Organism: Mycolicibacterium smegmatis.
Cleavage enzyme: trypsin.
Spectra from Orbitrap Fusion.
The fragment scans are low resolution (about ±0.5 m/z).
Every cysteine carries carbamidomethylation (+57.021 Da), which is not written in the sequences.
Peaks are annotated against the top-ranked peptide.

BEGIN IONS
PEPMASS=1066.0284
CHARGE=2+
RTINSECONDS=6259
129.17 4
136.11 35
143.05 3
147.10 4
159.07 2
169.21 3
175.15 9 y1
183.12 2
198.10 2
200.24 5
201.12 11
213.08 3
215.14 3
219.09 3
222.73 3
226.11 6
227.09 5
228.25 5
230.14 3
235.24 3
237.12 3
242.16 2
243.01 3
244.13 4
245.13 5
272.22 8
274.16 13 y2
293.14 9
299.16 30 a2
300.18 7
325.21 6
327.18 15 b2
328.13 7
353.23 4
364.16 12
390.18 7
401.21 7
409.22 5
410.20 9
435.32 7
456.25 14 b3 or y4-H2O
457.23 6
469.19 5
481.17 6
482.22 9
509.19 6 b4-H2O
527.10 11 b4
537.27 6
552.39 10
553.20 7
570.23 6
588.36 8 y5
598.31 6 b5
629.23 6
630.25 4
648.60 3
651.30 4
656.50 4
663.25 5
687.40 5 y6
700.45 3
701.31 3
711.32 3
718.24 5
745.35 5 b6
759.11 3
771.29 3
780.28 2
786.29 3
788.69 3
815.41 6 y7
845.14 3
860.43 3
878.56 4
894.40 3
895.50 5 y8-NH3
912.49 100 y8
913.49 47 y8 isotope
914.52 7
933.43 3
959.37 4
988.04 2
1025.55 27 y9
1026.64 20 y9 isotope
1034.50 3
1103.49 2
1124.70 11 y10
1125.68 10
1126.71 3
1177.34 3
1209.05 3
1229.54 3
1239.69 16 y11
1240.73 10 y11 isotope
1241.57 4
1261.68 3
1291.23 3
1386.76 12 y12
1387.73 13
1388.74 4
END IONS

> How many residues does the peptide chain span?
Residues: 18.

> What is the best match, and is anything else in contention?
YYEAAFFDVIPQVNAEVR (prob. 99%)

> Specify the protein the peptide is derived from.
Phosphoenolpyruvate carboxylase (ppc, A0QWX4), residues 231 to 248.